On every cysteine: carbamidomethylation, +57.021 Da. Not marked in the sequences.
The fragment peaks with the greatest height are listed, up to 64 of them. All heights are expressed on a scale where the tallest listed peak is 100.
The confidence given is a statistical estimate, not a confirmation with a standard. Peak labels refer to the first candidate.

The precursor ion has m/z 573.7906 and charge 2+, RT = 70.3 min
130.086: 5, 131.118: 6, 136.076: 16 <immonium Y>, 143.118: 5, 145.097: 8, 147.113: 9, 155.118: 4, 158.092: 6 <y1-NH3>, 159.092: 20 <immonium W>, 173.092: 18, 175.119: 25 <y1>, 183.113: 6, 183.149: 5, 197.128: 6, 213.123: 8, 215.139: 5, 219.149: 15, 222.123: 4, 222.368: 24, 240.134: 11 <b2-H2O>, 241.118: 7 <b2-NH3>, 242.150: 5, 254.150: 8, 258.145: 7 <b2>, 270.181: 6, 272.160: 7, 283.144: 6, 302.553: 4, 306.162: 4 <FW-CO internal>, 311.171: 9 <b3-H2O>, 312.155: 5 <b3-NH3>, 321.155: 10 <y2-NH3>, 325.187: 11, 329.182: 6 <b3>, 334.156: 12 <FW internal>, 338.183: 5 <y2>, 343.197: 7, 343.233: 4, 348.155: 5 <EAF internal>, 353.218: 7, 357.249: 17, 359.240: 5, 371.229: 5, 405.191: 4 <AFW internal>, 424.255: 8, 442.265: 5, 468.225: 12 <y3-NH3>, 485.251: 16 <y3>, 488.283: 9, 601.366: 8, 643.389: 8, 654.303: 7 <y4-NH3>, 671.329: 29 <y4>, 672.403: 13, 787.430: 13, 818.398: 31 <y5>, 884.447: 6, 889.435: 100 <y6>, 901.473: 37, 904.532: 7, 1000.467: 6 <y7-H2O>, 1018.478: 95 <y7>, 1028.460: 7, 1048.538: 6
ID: KEAFWFYR (99%)
Mods: none | Molecular formula: C58H75N13O12 | Calculated monoisotopic mass: 1145.5658 Da | Share of listed intensity explained: 57% | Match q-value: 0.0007 | Observed mass: 1145.567 Da | Order taken from the database: none

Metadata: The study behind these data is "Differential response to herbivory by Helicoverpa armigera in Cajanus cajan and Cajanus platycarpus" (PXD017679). The sample comes from Cajanus cajan. Recorded for this sample: material: leaf. Peptides were produced with trypsin as the protease. Acquisition instrument: Q Exactive HF.